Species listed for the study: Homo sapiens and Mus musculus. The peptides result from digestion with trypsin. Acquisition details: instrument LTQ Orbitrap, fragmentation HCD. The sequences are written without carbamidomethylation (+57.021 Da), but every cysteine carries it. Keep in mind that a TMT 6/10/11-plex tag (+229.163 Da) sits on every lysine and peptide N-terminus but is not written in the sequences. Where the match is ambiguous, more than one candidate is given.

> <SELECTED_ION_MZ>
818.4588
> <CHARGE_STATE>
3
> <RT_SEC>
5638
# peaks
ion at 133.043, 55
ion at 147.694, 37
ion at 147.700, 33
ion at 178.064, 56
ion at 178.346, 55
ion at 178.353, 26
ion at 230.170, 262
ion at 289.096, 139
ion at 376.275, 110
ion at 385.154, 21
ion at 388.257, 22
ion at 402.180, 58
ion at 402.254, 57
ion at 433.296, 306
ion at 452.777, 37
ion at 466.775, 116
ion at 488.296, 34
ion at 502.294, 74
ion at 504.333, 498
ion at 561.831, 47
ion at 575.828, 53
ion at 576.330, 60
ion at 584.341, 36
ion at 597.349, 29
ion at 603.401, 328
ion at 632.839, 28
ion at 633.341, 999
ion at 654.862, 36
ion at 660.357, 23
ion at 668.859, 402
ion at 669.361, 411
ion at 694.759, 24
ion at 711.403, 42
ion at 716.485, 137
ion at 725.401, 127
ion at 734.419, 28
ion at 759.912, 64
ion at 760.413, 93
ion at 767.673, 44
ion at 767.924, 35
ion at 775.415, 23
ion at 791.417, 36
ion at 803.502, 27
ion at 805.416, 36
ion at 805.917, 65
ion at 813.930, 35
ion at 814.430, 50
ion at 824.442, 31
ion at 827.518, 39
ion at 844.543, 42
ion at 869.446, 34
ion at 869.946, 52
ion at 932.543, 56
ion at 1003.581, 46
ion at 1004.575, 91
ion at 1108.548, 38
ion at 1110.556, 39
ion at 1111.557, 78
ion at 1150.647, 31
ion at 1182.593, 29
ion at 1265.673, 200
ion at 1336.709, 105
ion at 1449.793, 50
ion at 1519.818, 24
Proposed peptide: SKEEAFDAICQLVAGK
P(correct): 99%
PTMs: only the fixed ones | Formula: C100[13C]12H184N23[15N]3O32S | Theoretical neutral mass: 2452.3604 Da | Mass error: -2.4 ppm | Share of listed intensity explained: 80% | Source protein: Tubulin polymerization-promoting protein family member 3 (TPPP3, Q9BW30) | Protein positions: 91-106 | Observed mass: 2452.355 Da
What each peak is: [(376.275, "y1 +K"), (433.296, "y2 +G"), (504.333, "y3 +A"), (603.401, "y4 +V"), (716.485, "y5 +L"), (844.543, "y6 +Q"), (1004.575, "y7 +C"), (803.502, "b3 +SKE"), (402.254, "b3^2+"), (932.543, "b4 +E"), (466.775, "b4^2+"), (1003.581, "b5 +A"), (502.294, "b5^2+"), (1150.647, "b6 +F"), (575.828, "b6^2+"), (1265.673, "b7 +D"), (633.341, "b7^2+"), (1336.709, "b8 +A"), (668.859, "b8^2+"), (1449.793, "b9 +I"), (725.401, "b9^2+"), (805.416, "b10^2+ +C"), (869.446, "b11^2+ +Q"), (827.518, "y6-NH3"), (289.096, "CQ internal"), (402.180, "ICQ internal"), (133.043, "immonium C(cam)"), (230.170, "intact tag"), (576.330, "b6^2+ iso1"), (669.361, "b8^2+ iso1"), (805.917, "b10^2+ iso1"), (869.946, "b11^2+ iso1")]